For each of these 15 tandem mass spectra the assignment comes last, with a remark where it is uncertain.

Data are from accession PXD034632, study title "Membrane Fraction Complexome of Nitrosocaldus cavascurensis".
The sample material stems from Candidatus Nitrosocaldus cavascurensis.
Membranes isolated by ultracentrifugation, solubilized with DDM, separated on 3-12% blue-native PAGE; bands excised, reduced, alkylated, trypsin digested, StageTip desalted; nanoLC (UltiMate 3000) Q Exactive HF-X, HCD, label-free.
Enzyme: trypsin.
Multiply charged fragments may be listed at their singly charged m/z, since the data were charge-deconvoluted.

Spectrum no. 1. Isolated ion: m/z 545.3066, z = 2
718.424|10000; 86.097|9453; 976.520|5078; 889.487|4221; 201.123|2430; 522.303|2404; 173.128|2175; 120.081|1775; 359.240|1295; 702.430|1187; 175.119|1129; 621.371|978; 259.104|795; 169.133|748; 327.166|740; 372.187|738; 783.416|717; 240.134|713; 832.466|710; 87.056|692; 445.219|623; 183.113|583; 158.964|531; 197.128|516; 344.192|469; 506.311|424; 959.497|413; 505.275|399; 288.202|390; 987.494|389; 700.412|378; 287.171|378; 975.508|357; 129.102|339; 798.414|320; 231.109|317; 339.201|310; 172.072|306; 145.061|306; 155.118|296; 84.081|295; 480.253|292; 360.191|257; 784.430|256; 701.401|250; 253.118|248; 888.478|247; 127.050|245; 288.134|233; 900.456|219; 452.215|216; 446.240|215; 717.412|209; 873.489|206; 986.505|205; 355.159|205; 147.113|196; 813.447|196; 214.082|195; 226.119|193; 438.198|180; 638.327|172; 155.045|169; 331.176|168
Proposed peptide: no reliable match

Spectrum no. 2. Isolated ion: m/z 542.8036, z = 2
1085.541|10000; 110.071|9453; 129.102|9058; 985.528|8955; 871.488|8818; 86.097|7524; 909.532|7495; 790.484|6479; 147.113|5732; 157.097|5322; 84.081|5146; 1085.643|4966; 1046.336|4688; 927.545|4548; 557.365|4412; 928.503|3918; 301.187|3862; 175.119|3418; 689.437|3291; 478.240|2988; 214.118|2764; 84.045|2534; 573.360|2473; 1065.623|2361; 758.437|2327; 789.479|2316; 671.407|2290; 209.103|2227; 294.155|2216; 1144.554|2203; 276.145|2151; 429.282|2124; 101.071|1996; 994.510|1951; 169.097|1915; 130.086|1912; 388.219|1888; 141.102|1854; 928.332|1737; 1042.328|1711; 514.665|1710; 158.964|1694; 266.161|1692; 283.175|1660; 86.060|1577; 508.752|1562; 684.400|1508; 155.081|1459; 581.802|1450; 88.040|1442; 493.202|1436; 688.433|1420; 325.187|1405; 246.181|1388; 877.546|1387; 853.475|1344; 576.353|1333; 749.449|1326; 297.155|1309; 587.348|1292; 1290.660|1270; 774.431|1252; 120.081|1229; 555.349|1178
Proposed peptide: VGGP[Oxidation]SNPTLVK (0.40); VGGPSNP[Oxidation]TLVK (0.30)
Same sequence; the site is what is uncertain.
Ions assigned, taking the likeliest candidate:
a2+ 129.102
y10+ 985.528
y8+ 871.488
imm. L/I 86.097
y1+ 147.113
b2+ 157.097
imm. K-NH3 84.081
y5+ 557.365
y9+ 928.503
b3+ 214.118
y7+ 758.437
y6+ 671.407
y1-NH3+ 130.086
y2+ 246.181
y8-H2O+ 853.475

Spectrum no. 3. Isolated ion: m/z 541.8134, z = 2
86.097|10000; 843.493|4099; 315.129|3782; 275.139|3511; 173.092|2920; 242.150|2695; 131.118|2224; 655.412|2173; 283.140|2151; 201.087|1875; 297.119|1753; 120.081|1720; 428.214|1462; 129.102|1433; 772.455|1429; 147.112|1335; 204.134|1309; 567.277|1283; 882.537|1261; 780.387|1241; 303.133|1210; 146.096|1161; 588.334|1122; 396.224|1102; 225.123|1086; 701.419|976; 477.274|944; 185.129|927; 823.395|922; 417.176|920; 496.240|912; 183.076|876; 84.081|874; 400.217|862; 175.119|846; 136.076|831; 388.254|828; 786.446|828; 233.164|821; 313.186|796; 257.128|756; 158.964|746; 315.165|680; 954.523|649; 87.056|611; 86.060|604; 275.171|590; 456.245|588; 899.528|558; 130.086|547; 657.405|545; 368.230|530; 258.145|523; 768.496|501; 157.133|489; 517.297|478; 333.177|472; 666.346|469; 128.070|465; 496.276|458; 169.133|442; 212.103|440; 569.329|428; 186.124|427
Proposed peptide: [Delta:H(2)C(2)]-SSNLIPNALK (0.35)
Ions assigned:
imm. L/I 86.097
b3+ 315.129
a2+ 173.092
y6+ 655.412
internal PNA 283.140
b2+ 201.087
b3-H2O+ 297.119
b4+ 428.214
y1-H2O+ 129.102
y1+ 147.112
y8+ 882.537
internal IPNA 396.224
b2-H2O+ 183.076
imm. K-NH3 84.081
a4+ 400.217
internal SNL 315.165
imm. N 87.056
a1+ 86.060
y1-NH3+ 130.086
y7+ 768.496

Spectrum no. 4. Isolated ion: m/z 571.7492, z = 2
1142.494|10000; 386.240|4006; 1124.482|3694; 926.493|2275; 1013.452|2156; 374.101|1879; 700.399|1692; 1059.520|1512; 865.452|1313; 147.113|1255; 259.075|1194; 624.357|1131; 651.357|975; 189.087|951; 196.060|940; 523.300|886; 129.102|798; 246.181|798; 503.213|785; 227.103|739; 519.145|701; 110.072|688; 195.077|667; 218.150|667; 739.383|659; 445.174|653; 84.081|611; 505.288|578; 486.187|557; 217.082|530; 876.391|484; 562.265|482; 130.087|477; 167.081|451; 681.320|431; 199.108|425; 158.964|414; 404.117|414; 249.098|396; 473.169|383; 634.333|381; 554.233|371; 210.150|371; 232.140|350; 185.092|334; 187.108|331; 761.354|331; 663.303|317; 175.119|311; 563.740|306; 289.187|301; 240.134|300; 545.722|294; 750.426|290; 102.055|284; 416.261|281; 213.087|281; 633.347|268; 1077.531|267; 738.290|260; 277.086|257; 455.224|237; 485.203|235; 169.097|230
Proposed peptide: EHDDAHAIGR with a sodium ion in place of a proton (+21.982 Da); the site is not settled (0.40)
Ions assigned:
precursor+ 1142.494
y9+ 1013.452
y6+ 624.357
b4+ 519.145
imm. H 110.072
y7+ 739.383
y8+ 876.391
b3+ 404.117
b2-H2O+ 249.098
y2+ 232.140
y1+ 175.119
a1+ 102.055
y4+ 416.261

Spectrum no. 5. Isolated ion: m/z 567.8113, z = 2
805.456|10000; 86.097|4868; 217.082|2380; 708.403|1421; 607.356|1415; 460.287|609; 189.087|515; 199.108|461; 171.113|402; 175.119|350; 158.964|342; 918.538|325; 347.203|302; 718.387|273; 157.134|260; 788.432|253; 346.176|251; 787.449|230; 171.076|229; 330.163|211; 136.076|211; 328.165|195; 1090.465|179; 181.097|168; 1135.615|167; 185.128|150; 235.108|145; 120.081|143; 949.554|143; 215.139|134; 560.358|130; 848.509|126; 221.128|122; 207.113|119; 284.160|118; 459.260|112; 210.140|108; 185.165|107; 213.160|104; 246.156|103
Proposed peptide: TDIPTFITAR (0.99)
Chemical formula: C51H83N13O16
Calculated mass: 1133.6081 Da
Precursor error: -0.0 ppm
Ions assigned:
y7+ 805.456
imm. L/I 86.097
b2+ 217.082
y6+ 708.403
y5+ 607.356
y4+ 460.287
a2+ 189.087
internal PT 199.108
internal PT-CO 171.113
y1+ 175.119
y8+ 918.538
y3+ 347.203
internal PTF 346.176
y7-H2O+ 787.449
b3+ 330.163
internal PTF-H2O 328.165
internal PT-H2O 181.097
imm. F 120.081
internal IT 215.139
internal IPTF 459.260
y2+ 246.156

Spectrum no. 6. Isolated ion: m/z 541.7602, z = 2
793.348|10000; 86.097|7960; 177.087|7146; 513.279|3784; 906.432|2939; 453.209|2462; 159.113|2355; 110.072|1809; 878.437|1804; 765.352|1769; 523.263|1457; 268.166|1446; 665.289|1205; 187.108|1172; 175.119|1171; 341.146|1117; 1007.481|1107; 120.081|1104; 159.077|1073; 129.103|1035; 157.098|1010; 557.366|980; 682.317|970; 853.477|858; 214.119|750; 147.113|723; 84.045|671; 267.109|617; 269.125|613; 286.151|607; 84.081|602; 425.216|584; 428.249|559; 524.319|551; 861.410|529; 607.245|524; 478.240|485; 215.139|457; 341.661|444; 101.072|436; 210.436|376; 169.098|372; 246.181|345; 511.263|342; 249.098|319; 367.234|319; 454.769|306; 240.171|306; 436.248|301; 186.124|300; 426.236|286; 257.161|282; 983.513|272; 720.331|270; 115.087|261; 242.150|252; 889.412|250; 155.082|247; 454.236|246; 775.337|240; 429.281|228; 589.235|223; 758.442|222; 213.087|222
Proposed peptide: SVEHPDQITG (0.99)
Chemical formula: C45H71N13O18
Calculated mass: 1081.5040 Da
Precursor error: +1.7 ppm
Ions assigned:
b7+ 793.348
imm. L/I 86.097
y2+ 177.087
b8+ 906.432
b4+ 453.209
a2+ 159.113
imm. H 110.072
a8+ 878.437
a7+ 765.352
b6+ 665.289
b2+ 187.108
internal PDQ 341.146
b9+ 1007.481
y2-H2O+ 159.077
imm. E-H2O 84.045
internal EH 267.109
a4+ 425.216
internal IT 215.139
imm. Q 101.072
b2-H2O+ 169.098
internal EH-H2O 249.098
internal QI 242.150
b8-NH3+ 889.412
b7-H2O+ 775.337
internal PD 213.087

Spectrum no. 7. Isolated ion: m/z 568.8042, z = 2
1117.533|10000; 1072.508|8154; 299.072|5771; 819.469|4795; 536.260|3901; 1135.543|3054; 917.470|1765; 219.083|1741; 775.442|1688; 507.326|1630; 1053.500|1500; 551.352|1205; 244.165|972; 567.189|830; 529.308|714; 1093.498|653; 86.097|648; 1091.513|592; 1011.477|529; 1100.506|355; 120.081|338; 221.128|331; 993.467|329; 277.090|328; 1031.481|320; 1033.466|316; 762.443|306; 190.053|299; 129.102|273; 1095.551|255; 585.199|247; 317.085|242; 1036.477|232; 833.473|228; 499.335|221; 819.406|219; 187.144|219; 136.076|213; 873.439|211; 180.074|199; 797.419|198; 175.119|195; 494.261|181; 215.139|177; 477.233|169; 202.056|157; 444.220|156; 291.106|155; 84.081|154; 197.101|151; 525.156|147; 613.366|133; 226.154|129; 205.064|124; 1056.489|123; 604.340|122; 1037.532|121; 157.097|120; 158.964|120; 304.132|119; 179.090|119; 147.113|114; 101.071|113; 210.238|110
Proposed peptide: VGM[Oxidation]AYELIPK (0.75)
Ions assigned:
y2+ 244.165
imm. L/I 86.097
y6+ 762.443
a2+ 129.102
y7+ 833.473
imm. Y 136.076
imm. K-NH3 84.081
y2-H2O+ 226.154
y9+ 1037.532
b2+ 157.097
b3+ 304.132
y1+ 147.113

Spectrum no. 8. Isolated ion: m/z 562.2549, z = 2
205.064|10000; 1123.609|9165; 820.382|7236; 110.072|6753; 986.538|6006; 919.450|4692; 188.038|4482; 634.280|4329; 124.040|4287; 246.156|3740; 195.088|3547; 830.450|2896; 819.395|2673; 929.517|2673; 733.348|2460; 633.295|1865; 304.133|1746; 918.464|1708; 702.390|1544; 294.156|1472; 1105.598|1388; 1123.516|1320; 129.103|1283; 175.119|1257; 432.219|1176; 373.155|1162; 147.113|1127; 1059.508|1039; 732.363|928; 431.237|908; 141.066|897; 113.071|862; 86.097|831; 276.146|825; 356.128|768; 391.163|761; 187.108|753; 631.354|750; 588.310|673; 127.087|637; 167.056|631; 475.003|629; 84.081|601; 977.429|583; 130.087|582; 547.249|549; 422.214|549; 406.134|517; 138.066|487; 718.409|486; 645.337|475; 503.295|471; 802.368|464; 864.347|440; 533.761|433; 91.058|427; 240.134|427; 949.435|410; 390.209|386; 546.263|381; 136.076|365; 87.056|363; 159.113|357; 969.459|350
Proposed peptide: GM[Oxidation]VSVSDAN[Deamidated]AR (0.98)
Chemical formula: C43H74N14O19S
Calculated mass: 1122.4975 Da
Precursor error: -2.0 ppm
Ions assigned:
b2+ 205.064
y8+ 820.382
y9+ 919.450
y6+ 634.280
y2+ 246.156
y7+ 733.348
b3+ 304.133
y1+ 175.119
y4+ 432.219
b4-H2O+ 373.155
b2-CH4SO+ 141.066
b4+ 391.163
y5+ 547.249
y8-H2O+ 802.368
b3-CH4SO+ 240.134

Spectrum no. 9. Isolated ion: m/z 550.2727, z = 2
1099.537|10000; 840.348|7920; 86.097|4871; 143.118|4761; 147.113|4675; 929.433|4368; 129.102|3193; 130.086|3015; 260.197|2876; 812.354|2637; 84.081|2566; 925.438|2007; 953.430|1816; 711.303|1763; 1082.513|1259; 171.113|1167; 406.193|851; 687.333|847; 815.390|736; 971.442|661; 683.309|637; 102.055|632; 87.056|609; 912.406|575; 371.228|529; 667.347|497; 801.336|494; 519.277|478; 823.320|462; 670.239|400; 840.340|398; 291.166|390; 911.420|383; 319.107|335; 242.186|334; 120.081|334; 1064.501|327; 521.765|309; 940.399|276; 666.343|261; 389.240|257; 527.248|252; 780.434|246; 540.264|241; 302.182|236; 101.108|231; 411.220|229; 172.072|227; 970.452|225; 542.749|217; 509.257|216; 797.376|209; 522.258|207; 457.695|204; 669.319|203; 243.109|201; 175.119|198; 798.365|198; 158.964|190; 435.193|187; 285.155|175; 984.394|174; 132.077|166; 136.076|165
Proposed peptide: GLNQFEELK with a sodium ion in place of a proton (+21.982 Da) (unlocalised) (0.90)
Ions assigned:
precursor+ 1099.537
b7+ 840.348
imm. L/I 86.097
a2+ 143.118
y1+ 147.113
y7+ 929.433
y1-H2O+ 129.102
y1-NH3+ 130.086
y2+ 260.197
a7+ 812.354
imm. K-NH3 84.081
a8+ 925.438
b8+ 953.430
b6+ 711.303
b2+ 171.113
y5+ 687.333
y6+ 815.390
a6+ 683.309
imm. E 102.055
imm. N 87.056
y7-NH3+ 912.406
y3-H2O+ 371.228
b7-NH3+ 823.320
y7-H2O+ 911.420
y2-H2O+ 242.186
imm. F 120.081
y8++ 521.765
y3+ 389.240
y4+ 540.264
imm. K 101.108
y6-H2O+ 797.376
y4-H2O+ 522.258
y5-H2O+ 669.319
internal NQ 243.109
y6-NH3+ 798.365
b3+ 285.155

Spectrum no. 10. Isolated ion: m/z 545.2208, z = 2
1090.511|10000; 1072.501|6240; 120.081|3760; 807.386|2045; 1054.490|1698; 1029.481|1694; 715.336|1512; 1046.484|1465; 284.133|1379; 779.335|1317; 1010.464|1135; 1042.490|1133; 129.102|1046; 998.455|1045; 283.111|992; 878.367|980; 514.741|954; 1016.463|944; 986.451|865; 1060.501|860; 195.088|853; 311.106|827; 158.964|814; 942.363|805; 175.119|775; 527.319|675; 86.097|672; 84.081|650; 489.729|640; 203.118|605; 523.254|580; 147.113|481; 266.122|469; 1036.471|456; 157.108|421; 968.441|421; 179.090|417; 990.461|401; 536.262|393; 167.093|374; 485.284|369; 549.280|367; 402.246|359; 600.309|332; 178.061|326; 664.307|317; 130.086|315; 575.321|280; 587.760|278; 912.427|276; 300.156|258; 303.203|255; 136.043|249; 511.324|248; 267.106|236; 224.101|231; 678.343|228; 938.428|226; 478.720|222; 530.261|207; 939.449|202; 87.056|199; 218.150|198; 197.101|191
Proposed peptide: FM[Dioxidation]DDM[Oxidation]GGLR (0.75)
Ions assigned:
imm. F 120.081
y7-CH4SO+ 715.336
y7+ 779.335
a2+ 283.111
y8-CH4SO+ 878.367
b2+ 311.106
y8+ 942.363
y1+ 175.119
imm. L/I 86.097
y1-H2O+ 157.108
y5-CH4SO+ 485.284
y5+ 549.280
y4+ 402.246
y6-CH4SO+ 600.309
y6+ 664.307

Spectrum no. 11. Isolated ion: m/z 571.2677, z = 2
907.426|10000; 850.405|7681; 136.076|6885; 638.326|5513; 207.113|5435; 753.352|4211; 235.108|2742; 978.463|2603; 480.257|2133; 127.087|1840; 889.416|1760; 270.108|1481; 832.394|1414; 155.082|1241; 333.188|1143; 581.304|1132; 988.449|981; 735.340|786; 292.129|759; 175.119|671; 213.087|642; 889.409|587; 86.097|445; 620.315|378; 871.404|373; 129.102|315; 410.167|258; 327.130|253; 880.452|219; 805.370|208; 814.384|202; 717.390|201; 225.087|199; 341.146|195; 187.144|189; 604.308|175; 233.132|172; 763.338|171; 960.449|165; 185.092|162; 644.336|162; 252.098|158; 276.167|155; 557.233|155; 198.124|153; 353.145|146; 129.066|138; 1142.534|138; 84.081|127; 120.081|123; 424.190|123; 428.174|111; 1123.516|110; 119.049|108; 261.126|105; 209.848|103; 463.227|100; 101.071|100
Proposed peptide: YAGPDGTFGTR (0.99)
Chemical formula: C50H72N14O17
Calculated mass: 1140.5200 Da
Precursor error: +0.8 ppm
Ions assigned:
y9+ 907.426
y8+ 850.405
imm. Y 136.076
y6+ 638.326
a2+ 207.113
y7+ 753.352
b2+ 235.108
y10+ 978.463
y4+ 480.257
internal GP-CO 127.087
y9-H2O+ 889.416
internal GPD 270.108
y8-H2O+ 832.394
internal GP 155.082
y3+ 333.188
y5+ 581.304
y7-H2O+ 735.340
b3+ 292.129
y1+ 175.119
internal PD 213.087
y6-H2O+ 620.315
internal GPDG 327.130
internal AGPD 341.146
y10-H2O+ 960.449
internal PD-CO 185.092
y2+ 276.167
internal AG 129.066
imm. F 120.081
y4-NH3+ 463.227
internal AG-CO 101.071

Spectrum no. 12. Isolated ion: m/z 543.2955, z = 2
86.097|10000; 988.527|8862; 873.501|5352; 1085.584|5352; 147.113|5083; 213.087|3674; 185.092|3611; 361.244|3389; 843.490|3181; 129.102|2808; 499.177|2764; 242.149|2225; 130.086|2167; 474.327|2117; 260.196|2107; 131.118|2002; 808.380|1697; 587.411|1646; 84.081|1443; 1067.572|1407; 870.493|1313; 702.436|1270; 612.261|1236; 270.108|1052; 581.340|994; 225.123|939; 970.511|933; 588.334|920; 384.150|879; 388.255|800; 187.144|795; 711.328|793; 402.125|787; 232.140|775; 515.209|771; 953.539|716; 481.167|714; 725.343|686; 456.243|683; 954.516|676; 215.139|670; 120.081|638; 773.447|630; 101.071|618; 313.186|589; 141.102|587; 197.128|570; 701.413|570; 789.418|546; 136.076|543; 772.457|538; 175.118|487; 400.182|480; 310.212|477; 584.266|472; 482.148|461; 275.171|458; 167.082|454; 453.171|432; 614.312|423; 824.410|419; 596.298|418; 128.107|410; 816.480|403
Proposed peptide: PDGNDILTIK (0.99)
Chemical formula: C47H80N12O17
Calculated mass: 1084.5764 Da
Precursor error: +0.0 ppm
Ions assigned:
imm. L/I 86.097
y9+ 988.527
y8+ 873.501
precursor+ 1085.584
y1+ 147.113
b2+ 213.087
a2+ 185.092
y3+ 361.244
y1-H2O+ 129.102
b5+ 499.177
y1-NH3+ 130.086
y4+ 474.327
y2+ 260.196
b8-H2O+ 808.380
y5+ 587.411
imm. K-NH3 84.081
y6+ 702.436
b6+ 612.261
b3+ 270.108
y9-H2O+ 970.511
b4+ 384.150
internal LT-CO 187.144
internal DGND 402.125
b5-H2O+ 481.167
b7+ 725.343
internal NDIL 456.243
internal LT 215.139
internal LT-H2O 197.128
internal GNDI 400.182
a6+ 584.266
b5-NH3+ 482.148
y7+ 816.480

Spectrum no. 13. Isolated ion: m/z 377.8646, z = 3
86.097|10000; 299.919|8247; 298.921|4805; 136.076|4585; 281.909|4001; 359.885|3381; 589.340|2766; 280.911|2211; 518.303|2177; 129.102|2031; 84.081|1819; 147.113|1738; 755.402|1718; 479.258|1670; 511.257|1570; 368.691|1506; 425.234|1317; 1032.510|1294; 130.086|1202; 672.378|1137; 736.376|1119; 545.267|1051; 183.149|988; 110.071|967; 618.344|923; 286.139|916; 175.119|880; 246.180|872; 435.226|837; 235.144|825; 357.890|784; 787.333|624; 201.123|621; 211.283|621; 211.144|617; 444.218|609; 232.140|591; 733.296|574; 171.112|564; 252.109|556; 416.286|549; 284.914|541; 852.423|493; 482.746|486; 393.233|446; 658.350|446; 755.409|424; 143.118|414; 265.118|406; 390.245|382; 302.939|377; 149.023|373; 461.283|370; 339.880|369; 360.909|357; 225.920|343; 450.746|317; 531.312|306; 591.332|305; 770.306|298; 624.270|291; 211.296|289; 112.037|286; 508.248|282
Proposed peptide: VYNHSN[Deamidated]GIVK (0.99)
Chemical formula: C50H78N14O16
Calculated mass: 1130.5720 Da
Precursor error: -0.0 ppm
Ions assigned:
imm. L/I 86.097
imm. Y 136.076
y1-H2O+ 129.102
imm. K-NH3 84.081
y1+ 147.113
y7+ 755.402
y9+ 1032.510
y1-NH3+ 130.086
imm. H 110.071
y6+ 618.344
internal N[Deamidated]GI 286.139
y2+ 246.180
y8++ 435.226
a2+ 235.144
y4+ 416.286
y8-NH3+ 852.423
y5+ 531.312
y9-NH3++ 508.248

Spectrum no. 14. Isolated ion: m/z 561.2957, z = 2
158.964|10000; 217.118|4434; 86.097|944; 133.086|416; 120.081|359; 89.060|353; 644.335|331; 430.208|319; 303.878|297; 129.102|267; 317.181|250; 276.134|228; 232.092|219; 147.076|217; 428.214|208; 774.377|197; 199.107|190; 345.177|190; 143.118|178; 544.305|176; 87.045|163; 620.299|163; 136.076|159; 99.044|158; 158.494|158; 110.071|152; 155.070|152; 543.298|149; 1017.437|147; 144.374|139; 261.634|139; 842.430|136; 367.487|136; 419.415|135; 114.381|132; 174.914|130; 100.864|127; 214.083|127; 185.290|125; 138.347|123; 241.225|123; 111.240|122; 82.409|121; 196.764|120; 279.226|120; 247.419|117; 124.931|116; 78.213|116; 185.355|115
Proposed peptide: SSGIFQATIPT (0.75)
Ions assigned:
y2+ 217.118
imm. L/I 86.097
imm. F 120.081
a4+ 317.181
b3+ 232.092
a2+ 147.076
b8-H2O+ 774.377
y2-H2O+ 199.107
b4+ 345.177
b6+ 620.299
b3-H2O+ 214.083

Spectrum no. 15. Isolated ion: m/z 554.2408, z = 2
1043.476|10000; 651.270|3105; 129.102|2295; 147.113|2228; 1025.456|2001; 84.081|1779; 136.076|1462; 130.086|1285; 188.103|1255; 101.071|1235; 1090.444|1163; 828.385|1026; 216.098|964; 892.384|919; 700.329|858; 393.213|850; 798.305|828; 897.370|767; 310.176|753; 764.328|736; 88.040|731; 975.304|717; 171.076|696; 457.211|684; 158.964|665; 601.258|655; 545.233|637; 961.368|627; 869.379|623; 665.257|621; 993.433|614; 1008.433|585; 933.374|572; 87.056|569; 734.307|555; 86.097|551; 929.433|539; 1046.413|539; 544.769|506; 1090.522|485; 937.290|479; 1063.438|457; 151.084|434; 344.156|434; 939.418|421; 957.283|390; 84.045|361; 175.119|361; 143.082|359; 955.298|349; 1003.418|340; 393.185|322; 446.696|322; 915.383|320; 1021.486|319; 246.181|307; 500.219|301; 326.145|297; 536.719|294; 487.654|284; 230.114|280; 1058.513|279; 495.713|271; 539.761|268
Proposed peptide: NTQVADM[Oxidation]YK with a sodium ion in place of a proton (+21.982 Da) (unlocalised) (0.90)
Ions assigned:
b6+ 651.270
y1-H2O+ 129.102
y1+ 147.113
imm. K-NH3 84.081
imm. Y 136.076
y1-NH3+ 130.086
a2+ 188.103
imm. Q 101.071
y7-CH4SO+ 828.385
b2+ 216.098
y7+ 892.384
y6-CH4SO+ 700.329
y3-CH4SO+ 393.213
b7+ 798.305
b8-CH4SO+ 897.370
y2+ 310.176
y6+ 764.328
y3+ 457.211
y5-CH4SO+ 601.258
precursor-H2O++ 545.233
b8+ 961.368
y5+ 665.257
y8+ 993.433
a8+ 933.374
a1+ 87.056
b7-CH4SO+ 734.307
y8-CH4SO+ 929.433
b3+ 344.156
imm. Q-NH3 84.045
y7++ 446.696
b3-H2O+ 326.145